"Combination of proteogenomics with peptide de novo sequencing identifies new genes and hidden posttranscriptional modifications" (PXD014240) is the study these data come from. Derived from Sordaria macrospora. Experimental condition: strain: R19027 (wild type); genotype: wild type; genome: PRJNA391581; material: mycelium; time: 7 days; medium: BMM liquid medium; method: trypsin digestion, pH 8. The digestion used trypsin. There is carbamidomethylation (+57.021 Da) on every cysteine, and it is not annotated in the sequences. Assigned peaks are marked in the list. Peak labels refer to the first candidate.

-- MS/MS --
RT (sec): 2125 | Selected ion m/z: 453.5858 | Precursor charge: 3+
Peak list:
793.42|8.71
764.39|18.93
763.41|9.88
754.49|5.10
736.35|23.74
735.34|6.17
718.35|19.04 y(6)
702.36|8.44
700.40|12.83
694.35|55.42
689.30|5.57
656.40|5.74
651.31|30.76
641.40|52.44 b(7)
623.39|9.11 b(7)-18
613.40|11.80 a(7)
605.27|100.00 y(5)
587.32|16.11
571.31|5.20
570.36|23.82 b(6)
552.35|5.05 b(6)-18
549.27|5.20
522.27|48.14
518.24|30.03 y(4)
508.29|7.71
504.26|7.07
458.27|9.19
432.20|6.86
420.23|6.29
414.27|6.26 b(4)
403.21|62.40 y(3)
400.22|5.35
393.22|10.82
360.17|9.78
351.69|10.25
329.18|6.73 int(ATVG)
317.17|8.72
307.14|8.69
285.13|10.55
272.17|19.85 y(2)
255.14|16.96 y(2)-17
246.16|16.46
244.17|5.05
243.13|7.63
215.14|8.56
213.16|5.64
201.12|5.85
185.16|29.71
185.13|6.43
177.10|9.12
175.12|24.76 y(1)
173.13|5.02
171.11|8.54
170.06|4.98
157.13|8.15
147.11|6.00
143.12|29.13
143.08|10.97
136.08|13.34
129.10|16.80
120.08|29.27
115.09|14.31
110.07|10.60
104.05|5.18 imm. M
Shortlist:
#1 KIATVGALSDMPR - secure
Mods: none
Molecular formula: C58H103N17O18S
Theoretical neutral mass: 1357.7388 Da
Precursor error: -2.4 ppm
Matched intensity: 39%
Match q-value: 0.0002
Taxon: Sordaria macrospora
Measured neutral mass: 1357.736 Da
Specificity: one end was not made by the enzyme
Order not fixed by the main ion series: K1-T4, V5-G6